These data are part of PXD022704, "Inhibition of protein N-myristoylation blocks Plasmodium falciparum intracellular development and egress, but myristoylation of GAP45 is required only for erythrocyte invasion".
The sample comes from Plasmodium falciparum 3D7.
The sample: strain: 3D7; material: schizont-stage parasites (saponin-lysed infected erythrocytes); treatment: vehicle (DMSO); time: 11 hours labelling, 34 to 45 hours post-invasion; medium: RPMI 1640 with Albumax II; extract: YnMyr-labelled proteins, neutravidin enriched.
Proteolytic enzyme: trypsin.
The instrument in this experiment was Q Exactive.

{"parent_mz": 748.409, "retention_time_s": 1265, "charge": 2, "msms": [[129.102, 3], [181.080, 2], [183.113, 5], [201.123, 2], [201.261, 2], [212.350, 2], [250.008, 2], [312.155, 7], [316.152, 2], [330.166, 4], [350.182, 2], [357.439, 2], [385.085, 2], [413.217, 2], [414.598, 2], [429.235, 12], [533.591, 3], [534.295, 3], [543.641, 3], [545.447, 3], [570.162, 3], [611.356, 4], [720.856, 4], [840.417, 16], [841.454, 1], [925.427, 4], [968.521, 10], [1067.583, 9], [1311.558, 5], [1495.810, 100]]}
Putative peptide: LSEVVKAEVQHEK
Conf.: 0.99
Modified residues: none
Elemental formula: C65H110N18O22
Bond coverage: 6 of 12
Order taken from the database: L1-S2, A7-Q10, H11-K13
Ions assigned: precursor 1495.810, y7 840.417, b4 429.235, y8 968.521, y9 1067.583, b3-H2O 312.155, b2-H2O 183.113, b3 330.166, y1-H2O 129.102, y9++ 534.295, y3 413.217, int SEV 316.152, b2 201.123